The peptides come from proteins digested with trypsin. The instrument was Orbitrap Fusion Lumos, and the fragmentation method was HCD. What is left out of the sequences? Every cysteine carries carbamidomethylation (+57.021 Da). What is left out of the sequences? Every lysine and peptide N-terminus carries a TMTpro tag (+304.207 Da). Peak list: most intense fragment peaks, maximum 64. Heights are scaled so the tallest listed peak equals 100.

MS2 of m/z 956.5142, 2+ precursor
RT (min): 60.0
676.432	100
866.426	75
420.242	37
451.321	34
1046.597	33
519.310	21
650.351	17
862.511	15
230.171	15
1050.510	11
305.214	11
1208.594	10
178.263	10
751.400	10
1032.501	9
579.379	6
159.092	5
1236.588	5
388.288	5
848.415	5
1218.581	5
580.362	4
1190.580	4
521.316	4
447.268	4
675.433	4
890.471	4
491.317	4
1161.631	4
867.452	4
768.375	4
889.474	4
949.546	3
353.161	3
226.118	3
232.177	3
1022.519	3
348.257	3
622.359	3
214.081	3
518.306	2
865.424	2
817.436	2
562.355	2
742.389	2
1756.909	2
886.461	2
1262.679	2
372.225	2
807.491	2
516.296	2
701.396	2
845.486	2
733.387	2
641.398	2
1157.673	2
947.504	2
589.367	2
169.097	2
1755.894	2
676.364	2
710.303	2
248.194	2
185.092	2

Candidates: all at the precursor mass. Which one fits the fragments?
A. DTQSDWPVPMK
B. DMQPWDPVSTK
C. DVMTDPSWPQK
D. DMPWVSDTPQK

The answer is DVMTDPSWPQK, option C. Matches (b and y ions) = 2 for A, 2 for B, 15 for C and 5 for D.

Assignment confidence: very strong, 99%
Explained peaks: 159.092 is imm W, 185.092 is internal-PS, 226.118 is internal-PQ, 305.214 is intact tag, 420.242 is b1, 451.321 is y1, 491.317 is a2, 519.310 is b2, 562.355 is y2-NH3, 579.379 is y2, 622.359 is a3, 650.351 is b3, 676.432 is y3, 733.387 is b4-H2O, 751.400 is b4, 845.486 is y4-NH3, 848.415 is b5-H2O, 862.511 is y4, 866.426 is b5, 947.504 is parent-H2O^2, 949.546 is y5, 1022.519 is a7, 1032.501 is b7-H2O, 1046.597 is y6, 1050.510 is b7, 1161.631 is y7, 1208.594 is a8, 1218.581 is b8-H2O, 1236.588 is b8, 1262.679 is y8